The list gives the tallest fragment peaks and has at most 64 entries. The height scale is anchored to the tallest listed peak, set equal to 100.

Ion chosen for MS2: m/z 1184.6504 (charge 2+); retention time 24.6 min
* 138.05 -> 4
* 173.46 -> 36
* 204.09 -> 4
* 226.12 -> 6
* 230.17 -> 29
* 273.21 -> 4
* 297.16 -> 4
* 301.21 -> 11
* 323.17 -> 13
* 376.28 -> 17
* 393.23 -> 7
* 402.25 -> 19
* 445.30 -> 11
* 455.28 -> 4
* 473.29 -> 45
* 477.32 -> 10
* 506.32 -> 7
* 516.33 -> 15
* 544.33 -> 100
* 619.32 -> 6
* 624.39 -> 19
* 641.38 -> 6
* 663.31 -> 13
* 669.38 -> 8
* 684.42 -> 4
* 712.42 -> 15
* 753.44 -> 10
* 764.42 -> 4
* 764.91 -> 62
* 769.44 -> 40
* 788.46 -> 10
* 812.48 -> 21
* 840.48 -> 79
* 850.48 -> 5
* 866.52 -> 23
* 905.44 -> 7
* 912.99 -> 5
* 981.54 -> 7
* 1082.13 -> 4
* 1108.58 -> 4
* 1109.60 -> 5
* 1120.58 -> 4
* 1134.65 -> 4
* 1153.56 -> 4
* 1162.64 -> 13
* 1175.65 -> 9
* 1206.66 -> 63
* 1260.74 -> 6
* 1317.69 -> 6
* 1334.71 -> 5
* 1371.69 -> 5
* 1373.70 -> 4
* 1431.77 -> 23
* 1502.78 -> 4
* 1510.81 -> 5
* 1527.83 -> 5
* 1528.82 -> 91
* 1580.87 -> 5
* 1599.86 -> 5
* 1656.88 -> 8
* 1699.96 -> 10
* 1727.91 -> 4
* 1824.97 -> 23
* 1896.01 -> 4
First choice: (tmt)-ATAAPAGAPPQPQDLEFTK(tmt) (prob. 99%)
Chemical formula: C101[13C]8H172N24[15N]2O32; Theoretical neutral mass: 2367.2840 Da; Precursor error: +0.9 ppm; Explained intensity: 85%; Backbone bonds with an ion: 18 of 18; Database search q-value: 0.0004; Protein: Cytochrome b-c1 complex subunit 2, mitochondrial (UQCRC2, P22695); Protein positions: 24-42; Protein's organism: Homo sapiens; Measured neutral mass: 2367.286 Da; Order taken from the database: none
Peak assignments: 376.28 (y1) | 477.32 (y2) | 624.39 (y3) | 753.44 (y4) | 866.52 (y5) | 981.54 (y6) | 1109.60 (y7) | 1206.66 (y8) | 1334.71 (y9) | 1431.77 (y10) | 1528.82 (y11) | 764.91 (y11^2) | 1599.86 (y12) | 1656.88 (y13) | 1727.91 (y14) | 1824.97 (y15) | 912.99 (y15^2) | 1896.01 (y16) | 301.21 (b1) | 402.25 (b2) | 473.29 (b3) | 544.33 (b4) | 641.38 (b5) | 712.42 (b6) | 769.44 (b7) | 840.48 (b8) | 1162.64 (b11) | 1502.78 (b14) | 1317.69 (y9-NH3) | 1510.81 (y11-H2O) | 455.28 (b3-H2O) | 273.21 (a1) | 445.30 (a3) | 516.33 (a4) | 684.42 (a6) | 812.48 (a8) | 1134.65 (a11) | 1175.65 (precursor-H2O^2) | 226.12 (int. PQ) | 297.16 (int. APAG) | 323.17 (int. PPQ) | 663.31 (int. PPQPQD) | 230.17 (tag ion)

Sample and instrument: Organism: Homo sapiens. The study asks why semen from a short ejaculatory abstinence gives better sperm quality and IVF outcomes. Normal men gave a semen sample after 3–7 days of abstinence and a second one after 1–3 hours, and sperm proteomes and protein lysine modifications were compared between the two abstinence periods. Recorded for this sample: material: sperm from semen; clinical group: normal. Proteolytic enzyme: trypsin. MS instrument: Orbitrap Fusion | fragmentation: HCD.